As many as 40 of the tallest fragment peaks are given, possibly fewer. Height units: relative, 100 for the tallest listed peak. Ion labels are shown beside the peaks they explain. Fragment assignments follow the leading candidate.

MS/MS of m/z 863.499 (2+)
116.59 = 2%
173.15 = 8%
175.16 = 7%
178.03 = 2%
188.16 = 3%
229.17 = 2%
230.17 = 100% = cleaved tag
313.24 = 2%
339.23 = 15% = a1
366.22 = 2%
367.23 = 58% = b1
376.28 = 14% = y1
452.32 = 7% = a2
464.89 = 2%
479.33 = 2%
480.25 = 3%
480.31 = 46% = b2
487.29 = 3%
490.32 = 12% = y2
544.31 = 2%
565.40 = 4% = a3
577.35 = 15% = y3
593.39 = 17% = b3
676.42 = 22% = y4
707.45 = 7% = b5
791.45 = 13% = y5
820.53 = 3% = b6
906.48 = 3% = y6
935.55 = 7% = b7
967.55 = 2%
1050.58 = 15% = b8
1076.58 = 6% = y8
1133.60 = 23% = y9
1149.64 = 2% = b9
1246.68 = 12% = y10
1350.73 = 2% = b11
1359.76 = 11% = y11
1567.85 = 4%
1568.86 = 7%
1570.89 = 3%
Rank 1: [TMT6plex]-HLIGGLDDVSNK[TMT6plex]
Chance of being right: 99%
Other possibilities: nothing close
Mods: a TMT 6/10/11-plex tag on the N-terminus and a TMT 6/10/11-plex tag on K12
Calculated mass: 1724.9827 Da
Share of listed intensity explained: 88%
Bond coverage: 11 of 11
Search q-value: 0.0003
Source protein: cGMP-dependent protein kinase 1 (PRKG1, Q13976)
Location: 323-334
Observed mass: 1724.983 Da

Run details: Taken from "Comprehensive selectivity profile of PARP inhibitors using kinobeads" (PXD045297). Organism(s): Homo sapiens. Kinobeads competition pull-down with PARP inhibitors (olaparib, talazoparib, niraparib) in a lysate mix of human cell lines and placenta, in a 9-point dose-response with TMT quantification. The aim is to find kinase off-targets of each inhibitor. The digestion used trypsin.